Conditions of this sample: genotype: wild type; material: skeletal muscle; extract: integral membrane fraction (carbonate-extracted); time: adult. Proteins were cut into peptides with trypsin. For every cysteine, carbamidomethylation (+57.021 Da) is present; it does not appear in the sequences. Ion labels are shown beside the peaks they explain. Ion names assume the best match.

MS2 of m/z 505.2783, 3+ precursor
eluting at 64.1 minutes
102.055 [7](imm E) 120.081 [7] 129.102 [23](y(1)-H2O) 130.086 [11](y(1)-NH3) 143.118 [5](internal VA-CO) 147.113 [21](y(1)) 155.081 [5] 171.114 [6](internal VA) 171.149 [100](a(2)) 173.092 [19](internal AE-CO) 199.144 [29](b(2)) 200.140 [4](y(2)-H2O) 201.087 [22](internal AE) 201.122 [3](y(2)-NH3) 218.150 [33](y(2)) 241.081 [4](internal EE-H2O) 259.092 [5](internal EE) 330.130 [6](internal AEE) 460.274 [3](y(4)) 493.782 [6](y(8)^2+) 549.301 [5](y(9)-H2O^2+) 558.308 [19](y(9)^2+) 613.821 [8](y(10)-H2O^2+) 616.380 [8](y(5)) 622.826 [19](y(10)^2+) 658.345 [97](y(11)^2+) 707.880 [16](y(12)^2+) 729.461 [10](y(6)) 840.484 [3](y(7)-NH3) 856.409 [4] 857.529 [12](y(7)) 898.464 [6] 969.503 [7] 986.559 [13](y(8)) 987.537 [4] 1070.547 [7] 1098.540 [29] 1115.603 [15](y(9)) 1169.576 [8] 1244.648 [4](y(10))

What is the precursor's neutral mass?
(m/z − 1.00728) × 3 = 1512.813 Da.

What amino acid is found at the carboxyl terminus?
Lysine (K).

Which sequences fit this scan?
VVAEEEQLRLEAK (99%)

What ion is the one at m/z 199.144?
m/z: 199.144 | Ion: b(2) | Description: the first 2 residues (VV), charge 1+

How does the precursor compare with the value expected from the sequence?
Calculated m/z 505.2789 implies an error of -1.1 ppm.

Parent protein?
Ryanodine receptor 1 (Ryr1, E9PZQ0), residues 3373 to 3385.

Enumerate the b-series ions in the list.
b2.